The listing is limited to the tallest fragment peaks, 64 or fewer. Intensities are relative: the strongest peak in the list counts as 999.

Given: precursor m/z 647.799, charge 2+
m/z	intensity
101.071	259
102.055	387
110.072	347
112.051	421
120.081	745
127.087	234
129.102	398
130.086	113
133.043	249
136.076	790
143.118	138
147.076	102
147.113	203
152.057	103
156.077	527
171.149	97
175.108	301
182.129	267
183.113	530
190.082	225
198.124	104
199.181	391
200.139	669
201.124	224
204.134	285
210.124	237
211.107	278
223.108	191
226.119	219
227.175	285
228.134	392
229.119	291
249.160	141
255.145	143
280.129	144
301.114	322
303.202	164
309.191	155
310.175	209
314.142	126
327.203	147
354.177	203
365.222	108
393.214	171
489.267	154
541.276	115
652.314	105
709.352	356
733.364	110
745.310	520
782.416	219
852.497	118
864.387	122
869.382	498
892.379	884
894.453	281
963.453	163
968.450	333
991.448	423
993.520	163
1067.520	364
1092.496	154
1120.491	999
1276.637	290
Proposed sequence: RSENEEFVEVG
Certainty: 65%
Measured neutral mass: 1293.583 Da
Assigned peaks: y2 at 175.108, b6 at 745.310, b7 at 892.379, b8 at 991.448, b9 at 1120.491, a7 at 864.387, a8 at 963.453, a9 at 1092.496, imm(E) at 102.055, imm(F) at 120.081

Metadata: The analysed material came from Mus musculus. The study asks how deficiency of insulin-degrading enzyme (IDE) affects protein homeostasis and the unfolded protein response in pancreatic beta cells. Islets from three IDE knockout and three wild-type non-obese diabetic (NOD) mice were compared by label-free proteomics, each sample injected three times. Sample conditions: strain: NOD; material: pancreatic islets. The digest was prepared with trypsin. The measurements were made on timsTOF. Processing: isotope clusters collapsed and converted to charge 1; other peaks left as measured.